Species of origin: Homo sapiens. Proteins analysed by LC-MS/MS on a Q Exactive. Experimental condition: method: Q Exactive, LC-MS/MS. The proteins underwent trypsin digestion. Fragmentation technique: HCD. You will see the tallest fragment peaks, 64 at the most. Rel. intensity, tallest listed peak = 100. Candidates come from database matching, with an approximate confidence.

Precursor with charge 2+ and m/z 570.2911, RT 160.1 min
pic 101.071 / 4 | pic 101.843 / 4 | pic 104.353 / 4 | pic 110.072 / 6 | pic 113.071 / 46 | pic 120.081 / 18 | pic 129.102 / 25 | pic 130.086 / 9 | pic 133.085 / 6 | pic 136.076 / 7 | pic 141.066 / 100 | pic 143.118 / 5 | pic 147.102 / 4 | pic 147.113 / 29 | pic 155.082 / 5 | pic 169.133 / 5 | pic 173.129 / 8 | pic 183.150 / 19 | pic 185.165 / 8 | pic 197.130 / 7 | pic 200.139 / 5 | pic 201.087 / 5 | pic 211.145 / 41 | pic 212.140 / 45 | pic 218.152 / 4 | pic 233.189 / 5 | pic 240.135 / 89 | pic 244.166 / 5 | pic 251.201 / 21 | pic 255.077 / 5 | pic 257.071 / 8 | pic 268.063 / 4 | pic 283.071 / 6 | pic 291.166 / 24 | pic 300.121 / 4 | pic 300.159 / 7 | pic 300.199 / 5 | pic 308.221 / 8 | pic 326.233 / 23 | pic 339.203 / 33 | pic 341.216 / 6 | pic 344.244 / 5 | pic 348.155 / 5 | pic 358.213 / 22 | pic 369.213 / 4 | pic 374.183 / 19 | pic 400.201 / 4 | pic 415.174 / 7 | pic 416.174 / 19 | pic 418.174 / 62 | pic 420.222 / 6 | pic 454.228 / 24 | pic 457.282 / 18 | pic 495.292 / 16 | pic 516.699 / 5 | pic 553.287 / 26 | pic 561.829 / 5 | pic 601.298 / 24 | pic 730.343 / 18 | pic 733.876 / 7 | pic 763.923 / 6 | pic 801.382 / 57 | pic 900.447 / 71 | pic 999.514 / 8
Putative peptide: [+43.0058]-PVVAEFYGSK
Confidence in the match: 0.99
Mods: carbamylation on the N-terminus; Calculated mass: 1138.5659 Da; Error: +1.6 ppm; Bonds covered: 8 of 9; Organism: Homo sapiens; Order not fixed by the main ion series: G8-S9
Assigned peaks:
- y1, 147.113
- y3, 291.166
- y4, 454.228
- y5, 601.298
- y6, 730.343
- y7, 801.382
- y8, 900.447
- y9, 999.514
- b1, 141.066
- b2, 240.135
- b3, 339.203
- y1-18, 129.102
- y1-17, 130.086
- a1, 113.071
- a2, 212.140
- int. AE, 201.087
- int. AEF, 348.155
- Imm-F, 120.081
- Imm-Y, 136.076